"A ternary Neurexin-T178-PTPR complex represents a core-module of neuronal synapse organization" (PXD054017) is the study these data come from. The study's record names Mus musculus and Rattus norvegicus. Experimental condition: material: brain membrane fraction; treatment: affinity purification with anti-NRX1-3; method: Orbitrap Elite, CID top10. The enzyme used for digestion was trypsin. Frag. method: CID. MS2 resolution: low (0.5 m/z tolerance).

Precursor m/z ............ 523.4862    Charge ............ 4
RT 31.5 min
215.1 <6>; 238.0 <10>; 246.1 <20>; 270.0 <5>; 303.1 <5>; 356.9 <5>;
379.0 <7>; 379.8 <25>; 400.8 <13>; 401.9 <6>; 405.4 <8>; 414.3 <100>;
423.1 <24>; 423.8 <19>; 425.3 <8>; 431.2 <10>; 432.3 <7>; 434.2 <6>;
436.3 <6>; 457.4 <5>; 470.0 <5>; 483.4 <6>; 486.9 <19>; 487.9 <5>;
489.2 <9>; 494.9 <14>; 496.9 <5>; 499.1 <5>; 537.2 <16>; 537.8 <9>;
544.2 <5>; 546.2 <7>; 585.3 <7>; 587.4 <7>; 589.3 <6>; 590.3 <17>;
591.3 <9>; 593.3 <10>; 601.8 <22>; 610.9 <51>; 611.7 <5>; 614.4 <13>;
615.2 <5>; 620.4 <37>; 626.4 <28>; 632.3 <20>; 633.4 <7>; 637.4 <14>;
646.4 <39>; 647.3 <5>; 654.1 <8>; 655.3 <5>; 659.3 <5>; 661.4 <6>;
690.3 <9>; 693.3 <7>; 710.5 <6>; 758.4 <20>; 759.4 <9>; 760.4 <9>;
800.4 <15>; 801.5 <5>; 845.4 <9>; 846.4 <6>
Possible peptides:
- LTVDDQQAM(+15.99)TGQMAGDHTR, 0.75
- LTVDDQQAMTGQM(+15.99)AGDHTR, 0.25
Too few site-determining ions to place the modification firmly.
Observed mass: 2089.916 Da
Fragment assignments for the first candidate:
m/z 585.3: y5
m/z 486.9: y9^2+
m/z 537.2: y10^2+
m/z 610.9: y11^2+
m/z 646.4: y12^2+
m/z 710.5: y13^2+
m/z 626.4: y17^3+
m/z 215.1: b2
m/z 544.2: b5
m/z 800.4: b7
m/z 620.4: y17-H2O^3+
m/z 801.5: b7 iso1